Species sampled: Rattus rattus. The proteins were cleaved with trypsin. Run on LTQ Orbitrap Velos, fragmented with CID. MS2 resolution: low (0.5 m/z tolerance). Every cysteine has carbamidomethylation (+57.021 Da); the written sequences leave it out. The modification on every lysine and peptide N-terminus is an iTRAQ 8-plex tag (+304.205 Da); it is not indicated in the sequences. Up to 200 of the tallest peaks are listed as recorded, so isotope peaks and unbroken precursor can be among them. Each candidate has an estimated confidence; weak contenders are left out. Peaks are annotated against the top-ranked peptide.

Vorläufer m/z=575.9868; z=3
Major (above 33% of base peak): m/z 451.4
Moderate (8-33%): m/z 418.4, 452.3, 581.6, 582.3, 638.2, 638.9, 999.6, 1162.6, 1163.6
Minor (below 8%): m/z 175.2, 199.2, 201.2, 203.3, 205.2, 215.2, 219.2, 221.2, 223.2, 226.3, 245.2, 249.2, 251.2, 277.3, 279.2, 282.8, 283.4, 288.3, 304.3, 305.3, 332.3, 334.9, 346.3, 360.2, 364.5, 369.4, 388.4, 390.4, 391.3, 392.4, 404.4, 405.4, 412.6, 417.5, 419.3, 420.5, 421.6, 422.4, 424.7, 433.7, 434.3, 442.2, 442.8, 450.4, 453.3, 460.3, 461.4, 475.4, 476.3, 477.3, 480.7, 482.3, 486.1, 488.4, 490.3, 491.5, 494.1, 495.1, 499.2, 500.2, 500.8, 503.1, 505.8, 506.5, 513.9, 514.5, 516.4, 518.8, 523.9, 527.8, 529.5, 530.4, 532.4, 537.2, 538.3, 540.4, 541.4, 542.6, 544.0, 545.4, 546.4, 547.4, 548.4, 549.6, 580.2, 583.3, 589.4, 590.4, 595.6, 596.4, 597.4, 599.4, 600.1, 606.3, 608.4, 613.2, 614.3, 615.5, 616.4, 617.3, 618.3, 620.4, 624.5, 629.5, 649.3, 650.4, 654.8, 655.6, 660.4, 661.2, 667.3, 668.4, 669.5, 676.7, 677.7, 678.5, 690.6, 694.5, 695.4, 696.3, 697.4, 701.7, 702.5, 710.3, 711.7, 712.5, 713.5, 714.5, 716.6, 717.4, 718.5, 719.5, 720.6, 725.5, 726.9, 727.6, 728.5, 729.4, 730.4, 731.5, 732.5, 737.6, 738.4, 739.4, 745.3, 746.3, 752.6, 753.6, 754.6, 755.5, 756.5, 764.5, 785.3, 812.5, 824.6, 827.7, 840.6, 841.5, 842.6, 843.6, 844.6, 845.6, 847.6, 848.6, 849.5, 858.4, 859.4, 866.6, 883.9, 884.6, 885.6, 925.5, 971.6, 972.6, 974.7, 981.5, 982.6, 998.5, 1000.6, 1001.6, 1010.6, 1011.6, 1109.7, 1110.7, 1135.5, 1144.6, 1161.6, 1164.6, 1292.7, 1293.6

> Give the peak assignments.
mz,ion
451.4,y1
282.8,y2^2
727.6,y3
364.5,y3^2
842.6,y4
884.6,b4
999.6,b5
1162.6,b6
581.6,b6^2
638.2,y7^2 or b7^2
728.5,y3 iso1
843.6,y4 iso1
885.6,b4 iso1
1000.6,b5 iso1
1163.6,b6 iso1

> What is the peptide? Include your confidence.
{"FVWM[+15.9949]DYLK": "very likely"}

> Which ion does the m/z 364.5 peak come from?
The identity of the m/z 364.5 peak is y3^2: the last 3 residues (YLK), charge 2+.

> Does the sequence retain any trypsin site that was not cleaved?
Missed cleavages: none.